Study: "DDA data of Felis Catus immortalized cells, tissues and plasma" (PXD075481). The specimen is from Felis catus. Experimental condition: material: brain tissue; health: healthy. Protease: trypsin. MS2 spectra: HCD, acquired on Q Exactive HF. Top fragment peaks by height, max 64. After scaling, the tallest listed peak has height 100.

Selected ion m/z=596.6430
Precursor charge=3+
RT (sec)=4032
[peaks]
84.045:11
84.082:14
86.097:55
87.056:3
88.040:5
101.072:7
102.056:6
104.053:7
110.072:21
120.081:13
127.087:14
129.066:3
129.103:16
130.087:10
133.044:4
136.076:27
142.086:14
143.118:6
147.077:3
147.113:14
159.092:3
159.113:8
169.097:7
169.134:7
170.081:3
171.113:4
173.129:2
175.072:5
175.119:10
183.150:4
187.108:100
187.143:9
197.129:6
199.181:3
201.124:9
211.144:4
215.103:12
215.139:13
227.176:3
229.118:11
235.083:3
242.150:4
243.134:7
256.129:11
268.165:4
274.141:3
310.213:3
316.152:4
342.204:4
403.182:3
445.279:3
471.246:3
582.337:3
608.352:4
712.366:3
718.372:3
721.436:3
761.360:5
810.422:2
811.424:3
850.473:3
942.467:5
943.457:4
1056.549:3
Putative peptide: LPLVEC(+57.02)VQMTQDVQK
Estimated confidence: strong
PTMs: carbamidomethylation on C6
Elemental formula: C76H130N20O25S2
Monoisotopic mass: 1786.8957 Da
Precursor error: +6.4 ppm
Explained intensity: 29%
Backbone bonds with an ion: 4 of 14
From protein: ATP-dependent 6-phosphofructokinase (PFKP, A0ABI7YTJ9)
Organism: Felis catus
Observed mass: 1786.907 Da
Order not shown by the fragments: L1-P2, L3-C6, V7-M9, T10-Q14
Labelled peaks:
147.113 y1
718.372 y6
211.144 b2
712.366 b6
129.103 y1-H2O
130.087 y1-NH3
183.150 a2
84.045 immonium E-H2O
84.082 immonium K-NH3
86.097 immonium L/I
88.040 immonium D
101.072 immonium Q
102.056 immonium E
104.053 immonium M
133.044 immonium C(cam)